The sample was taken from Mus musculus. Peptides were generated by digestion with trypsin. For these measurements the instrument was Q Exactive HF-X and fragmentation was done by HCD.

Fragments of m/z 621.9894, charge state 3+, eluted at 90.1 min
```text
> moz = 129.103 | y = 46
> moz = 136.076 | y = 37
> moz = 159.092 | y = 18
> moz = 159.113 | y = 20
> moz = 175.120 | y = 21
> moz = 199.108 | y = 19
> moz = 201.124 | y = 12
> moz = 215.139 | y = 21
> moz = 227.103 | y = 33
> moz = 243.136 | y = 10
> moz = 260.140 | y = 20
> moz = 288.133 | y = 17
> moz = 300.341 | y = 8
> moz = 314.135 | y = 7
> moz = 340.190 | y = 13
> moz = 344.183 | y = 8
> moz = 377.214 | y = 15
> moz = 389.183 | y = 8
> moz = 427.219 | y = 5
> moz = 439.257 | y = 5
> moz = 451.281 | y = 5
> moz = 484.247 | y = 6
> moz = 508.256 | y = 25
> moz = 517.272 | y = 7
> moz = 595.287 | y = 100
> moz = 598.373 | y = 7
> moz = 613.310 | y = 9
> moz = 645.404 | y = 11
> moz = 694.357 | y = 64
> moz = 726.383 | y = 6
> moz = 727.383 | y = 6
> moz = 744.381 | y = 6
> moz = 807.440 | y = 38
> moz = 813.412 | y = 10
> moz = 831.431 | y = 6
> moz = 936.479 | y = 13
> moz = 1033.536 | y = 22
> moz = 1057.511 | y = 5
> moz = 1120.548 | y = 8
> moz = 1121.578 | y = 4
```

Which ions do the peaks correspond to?
mz,ion
159.092,immonium W
175.120,y1
199.108,internal-PE-28
201.124,internal-LS
215.139,internal-TL
227.103,internal-PE
243.136,internal-LE
260.140,a2
288.133,b2
314.135,internal-SPE
340.190,internal-PEL
344.183,internal-TLE
377.214,y3
389.183,b3
427.219,internal-ELSP
439.257,internal-PELV
484.247,b4-18
508.256,y4
517.272,y9^2+
595.287,y5
613.310,b5-18
694.357,y6
726.383,b6-18
744.381,b6
807.440,y7
813.412,b7-18
831.431,b7
936.479,y8
1033.536,y9
1057.511,b9
1120.548,y10

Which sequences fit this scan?
- TWTLELSPELVSMTTR (very strong, 99%)